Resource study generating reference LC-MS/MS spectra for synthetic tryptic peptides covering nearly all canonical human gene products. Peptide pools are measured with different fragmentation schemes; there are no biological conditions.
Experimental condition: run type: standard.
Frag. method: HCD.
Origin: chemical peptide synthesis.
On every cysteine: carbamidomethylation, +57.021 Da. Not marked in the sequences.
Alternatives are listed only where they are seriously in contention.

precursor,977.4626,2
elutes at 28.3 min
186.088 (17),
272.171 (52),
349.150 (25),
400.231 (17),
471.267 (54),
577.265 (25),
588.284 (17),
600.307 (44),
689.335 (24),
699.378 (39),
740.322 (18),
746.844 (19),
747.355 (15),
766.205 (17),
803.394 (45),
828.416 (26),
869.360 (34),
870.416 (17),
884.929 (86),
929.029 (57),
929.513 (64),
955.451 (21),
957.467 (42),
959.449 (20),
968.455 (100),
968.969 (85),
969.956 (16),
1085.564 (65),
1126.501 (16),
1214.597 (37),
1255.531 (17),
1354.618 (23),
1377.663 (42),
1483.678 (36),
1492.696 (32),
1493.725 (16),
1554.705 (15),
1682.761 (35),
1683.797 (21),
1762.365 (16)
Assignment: GQYLDYEKEEVEAQPR
How sure: 99%
Could also be: nothing close
Elemental formula: C85H128N22O31; Calculated mass: 1952.9116 Da; Precursor mass error: -0.5 ppm; Intensity explained: 72%; Bond coverage: 13 of 15; Observed mass: 1952.911 Da; Residues the ladder does not order: G1-Q2, P15-R16
Fragment annotation: 186.088 -> b2 | 272.171 -> y2 | 349.150 -> b3 | 400.231 -> y3 | 471.267 -> y4 | 577.265 -> b5 | 600.307 -> y5 | 689.335 -> y11^2 | 699.378 -> y6 | 740.322 -> b6 | 746.844 -> y12^2 | 803.394 -> y13^2 | 828.416 -> y7 | 869.360 -> b7 | 884.929 -> y14^2 | 957.467 -> y8 | 968.455 -> p-H2O^2 | 1085.564 -> y9 | 1126.501 -> b9 | 1214.597 -> y10 | 1255.531 -> b10 | 1354.618 -> b11 | 1377.663 -> y11 | 1483.678 -> b12 | 1492.696 -> y12 | 1554.705 -> b13 | 1682.761 -> b14